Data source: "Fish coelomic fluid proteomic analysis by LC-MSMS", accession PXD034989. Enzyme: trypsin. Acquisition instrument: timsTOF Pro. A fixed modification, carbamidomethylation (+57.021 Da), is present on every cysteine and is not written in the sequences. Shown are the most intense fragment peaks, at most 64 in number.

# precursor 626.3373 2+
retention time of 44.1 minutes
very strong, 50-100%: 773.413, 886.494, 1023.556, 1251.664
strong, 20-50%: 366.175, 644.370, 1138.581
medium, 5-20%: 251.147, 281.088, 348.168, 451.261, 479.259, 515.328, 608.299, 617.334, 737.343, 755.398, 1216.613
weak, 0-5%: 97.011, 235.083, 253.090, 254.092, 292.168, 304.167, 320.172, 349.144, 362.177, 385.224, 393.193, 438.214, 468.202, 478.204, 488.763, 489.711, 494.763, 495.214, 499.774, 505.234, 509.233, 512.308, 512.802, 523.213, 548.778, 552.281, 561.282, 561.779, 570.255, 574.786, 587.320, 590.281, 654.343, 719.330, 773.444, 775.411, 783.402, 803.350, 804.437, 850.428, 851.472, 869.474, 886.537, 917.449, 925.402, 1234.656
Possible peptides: {"LDHLEELNLR": "99%"}
Mods: none; Elemental formula: C54H90N16O18; Calculated mass: 1250.6619 Da; Precursor mass error: -1.5 ppm; Matched intensity: 81%; Backbone bonds with an ion: 7 of 9; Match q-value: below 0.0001; Observed mass: 1250.660 Da; Order not fixed by the main ion series: N8-R10
Fragment annotation:
ion	m/z
y_6	773.413
y_7	886.494
y_8	1023.556
parent	1251.664
y_5	644.370
y_9	1138.581
b_3	366.175
parent-H2O++	617.334
y_4	515.328
b_4	479.259
y_6-H2O	755.398
b_5	608.299
b_6	737.343
b_3-H2O	348.168
a_4	451.261
int. HL	251.147
y_7-NH3	869.474
b_7	850.428
int. HLEE	509.233
y_9-NH3++ isotope	561.779
y_9-NH3++	561.282
int. DH	253.090
b_6-H2O	719.330